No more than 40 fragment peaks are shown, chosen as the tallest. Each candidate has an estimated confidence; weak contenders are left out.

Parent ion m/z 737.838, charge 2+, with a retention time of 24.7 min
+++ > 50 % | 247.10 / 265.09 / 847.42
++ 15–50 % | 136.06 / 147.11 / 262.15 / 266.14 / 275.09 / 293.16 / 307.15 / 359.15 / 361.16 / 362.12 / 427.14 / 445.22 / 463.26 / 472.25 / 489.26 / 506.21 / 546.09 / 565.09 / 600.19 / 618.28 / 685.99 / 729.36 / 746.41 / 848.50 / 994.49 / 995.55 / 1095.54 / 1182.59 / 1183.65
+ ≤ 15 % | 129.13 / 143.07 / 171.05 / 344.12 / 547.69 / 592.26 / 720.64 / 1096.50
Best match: EYSTFTQEQVDK
Certainty: 99%
Molecular formula: C64H95N15O25 | Explained intensity: 68% | Cleavages seen: 10 of 11 | Species: Ruminiclostridium cellulolyticum | Residues the ladder does not order: E1-Y2
Interpreted peaks: 129.13: y1-H2O; 136.06: immonium Y; 147.11: y1; 262.15: y2; 265.09: a2; 275.09: b2-H2O; 293.16: b2; 344.12: y3-NH3; 361.16: y3; 362.12: b3-H2O; 463.26: b4-H2O; 472.25: y4-NH3; 489.26: y4; 592.26: y10++; 600.19: a5; 618.28: y5; 746.41: y6; 847.42: y7; 848.50: y7 iso1; 994.49: y8; 995.55: y8 iso1; 1095.54: y9; 1182.59: y10; 1183.65: y10 iso1

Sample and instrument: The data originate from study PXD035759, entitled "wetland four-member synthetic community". Conditions of this sample: organism: Ruminiclostridium cellulolyticum + Desulfovibrio vulgaris + Methanospirillum hungatei + Methanosaeta concilii; strain: H10 + Hildenborough + JF-1 + GP6; material: cells (quad-culture cell pellet); medium: modified VM medium with 10 g/L cellulose. The digesting enzyme was trypsin. Acquired on LTQ Orbitrap Elite with HCD. MS2 resolution: low (0.5 m/z tolerance).